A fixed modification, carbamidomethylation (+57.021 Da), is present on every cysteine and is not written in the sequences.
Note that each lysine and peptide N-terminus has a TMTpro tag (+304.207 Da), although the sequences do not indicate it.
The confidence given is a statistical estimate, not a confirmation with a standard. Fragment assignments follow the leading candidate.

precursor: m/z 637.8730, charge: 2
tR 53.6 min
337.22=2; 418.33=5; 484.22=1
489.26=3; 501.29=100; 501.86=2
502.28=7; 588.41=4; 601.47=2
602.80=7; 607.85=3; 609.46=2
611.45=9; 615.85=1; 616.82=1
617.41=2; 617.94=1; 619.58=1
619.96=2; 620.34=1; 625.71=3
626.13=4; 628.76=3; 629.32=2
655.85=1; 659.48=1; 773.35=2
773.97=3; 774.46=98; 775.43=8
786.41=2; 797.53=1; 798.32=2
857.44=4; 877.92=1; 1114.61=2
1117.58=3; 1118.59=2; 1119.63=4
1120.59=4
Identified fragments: y4 at 501.29, y8 at 857.44, b1 at 418.33, b2 at 489.26, b3 at 588.41, b4 at 659.48, b5 at 774.46, b5 M+1 at 775.43
Top hit: LAVADPQTR
Chance of being right: 99%
Other contenders: none
Formula: C49[13C]7H96N14[15N]2O17 | Calculated mass: 1273.7315 Da | Explained intensity: 73% | Source protein: VWFA domain-containing protein (KY5_2810, A0A291Q8F1) | Protein positions: 119-127 | Organism: Streptomyces formicae | Precursor neutral mass: 1273.731 Da | Residues the ladder does not order: P6-R9

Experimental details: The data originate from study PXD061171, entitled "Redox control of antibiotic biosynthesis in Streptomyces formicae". Source organism: Streptomyces formicae. Experimental condition: material: whole-cell biomass; medium: SFM agar; time: 5 days growth. Protein cleavage by trypsin. The spectra come from Orbitrap Eclipse, and fragmentation was by CID. Expect fragment mass errors of up to 0.5 m/z.